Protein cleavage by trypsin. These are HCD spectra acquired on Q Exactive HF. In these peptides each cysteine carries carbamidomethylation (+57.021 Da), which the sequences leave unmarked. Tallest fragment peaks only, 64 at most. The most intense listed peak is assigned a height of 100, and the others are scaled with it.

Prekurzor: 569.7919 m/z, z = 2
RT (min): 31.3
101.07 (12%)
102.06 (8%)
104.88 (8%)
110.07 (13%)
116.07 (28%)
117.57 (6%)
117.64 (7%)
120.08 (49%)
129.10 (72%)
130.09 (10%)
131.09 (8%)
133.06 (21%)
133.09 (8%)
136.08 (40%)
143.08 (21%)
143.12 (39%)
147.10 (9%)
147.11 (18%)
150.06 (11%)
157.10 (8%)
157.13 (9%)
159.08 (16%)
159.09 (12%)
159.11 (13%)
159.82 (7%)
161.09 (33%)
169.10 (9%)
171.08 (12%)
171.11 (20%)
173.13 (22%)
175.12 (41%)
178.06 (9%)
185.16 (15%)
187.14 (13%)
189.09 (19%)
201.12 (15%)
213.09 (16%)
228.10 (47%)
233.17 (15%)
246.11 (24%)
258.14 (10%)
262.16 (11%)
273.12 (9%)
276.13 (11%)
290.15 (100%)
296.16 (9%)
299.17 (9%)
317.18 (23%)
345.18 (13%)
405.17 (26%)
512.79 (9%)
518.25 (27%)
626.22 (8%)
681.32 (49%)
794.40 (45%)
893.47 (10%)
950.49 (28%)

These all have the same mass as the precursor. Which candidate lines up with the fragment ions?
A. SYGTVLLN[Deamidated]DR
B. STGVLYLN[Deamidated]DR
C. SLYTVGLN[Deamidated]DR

STGVLYLN[Deamidated]DR, choice B. b and y ions with a match: 4 for A, 11 for B and 5 for C.

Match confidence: near certain, 99%
Explained peaks: y1 = 175.12; y2 = 290.15; y3 = 405.17; y4 = 518.25; y5 = 681.32; y6 = 794.40; y7 = 893.47; y8 = 950.49; b2 = 189.09; b3 = 246.11; b4 = 345.18; y2-17 = 273.12; b2-18 = 171.08; b3-18 = 228.10; a2 = 161.09; a4 = 317.18; int. GV-28 = 129.10; int. GV = 157.10; int. TG = 159.08; int. TGV = 258.14; imm Y = 136.08